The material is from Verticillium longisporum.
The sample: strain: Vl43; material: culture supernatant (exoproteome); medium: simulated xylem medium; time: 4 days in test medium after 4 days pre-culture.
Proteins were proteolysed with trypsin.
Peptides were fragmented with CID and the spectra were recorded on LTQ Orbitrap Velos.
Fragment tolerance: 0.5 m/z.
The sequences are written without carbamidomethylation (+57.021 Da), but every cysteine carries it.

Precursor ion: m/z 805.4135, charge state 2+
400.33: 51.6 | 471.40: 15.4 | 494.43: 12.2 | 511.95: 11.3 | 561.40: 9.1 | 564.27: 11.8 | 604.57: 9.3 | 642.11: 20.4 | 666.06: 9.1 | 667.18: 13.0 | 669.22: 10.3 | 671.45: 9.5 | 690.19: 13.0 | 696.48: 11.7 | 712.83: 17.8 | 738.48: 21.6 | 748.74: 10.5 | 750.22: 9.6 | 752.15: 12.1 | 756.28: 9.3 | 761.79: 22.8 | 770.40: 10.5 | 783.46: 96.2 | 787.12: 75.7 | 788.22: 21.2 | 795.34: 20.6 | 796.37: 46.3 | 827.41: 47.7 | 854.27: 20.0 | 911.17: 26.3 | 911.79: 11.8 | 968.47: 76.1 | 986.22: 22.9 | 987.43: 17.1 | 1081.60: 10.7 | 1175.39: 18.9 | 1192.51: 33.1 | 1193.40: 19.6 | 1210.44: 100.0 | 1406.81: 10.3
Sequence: ALDNDLGGAPNTAPVGK, high, 99%
Elemental formula: C68H112N20O25 | Calculated mass: 1608.8107 Da | Matched intensity: 57% | Cleavages seen: 7 of 16 | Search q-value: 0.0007 | Observed mass: 1608.812 Da
Peak annotations:
400.33: 51.6 "y4" | 471.40: 15.4 "y5" | 494.43: 12.2 "?" | 511.95: 11.3 "?" | 561.40: 9.1 "?" | 564.27: 11.8 "?" | 604.57: 9.3 "?" | 642.11: 20.4 "b6" | 666.06: 9.1 "?" | 667.18: 13.0 "?" | 669.22: 10.3 "y7-NH3" | 671.45: 9.5 "?" | 690.19: 13.0 "?" | 696.48: 11.7 "?" | 712.83: 17.8 "?" | 738.48: 21.6 "?" | 748.74: 10.5 "?" | 750.22: 9.6 "?" | 752.15: 12.1 "?" | 756.28: 9.3 "b8" | 761.79: 22.8 "?" | 770.40: 10.5 "?" | 783.46: 96.2 "y8" | 787.12: 75.7 "?" | 788.22: 21.2 "?" | 795.34: 20.6 "?" | 796.37: 46.3 "parent-H2O 2+" | 827.41: 47.7 "b9" | 854.27: 20.0 "y9" | 911.17: 26.3 "?" | 911.79: 11.8 "?" | 968.47: 76.1 "y11" | 986.22: 22.9 "?" | 987.43: 17.1 "?" | 1081.60: 10.7 "y12" | 1175.39: 18.9 "?" | 1192.51: 33.1 "b13-H2O" | 1193.40: 19.6 "b13-H2O 13C" | 1210.44: 100.0 "b13" | 1406.81: 10.3 "b15"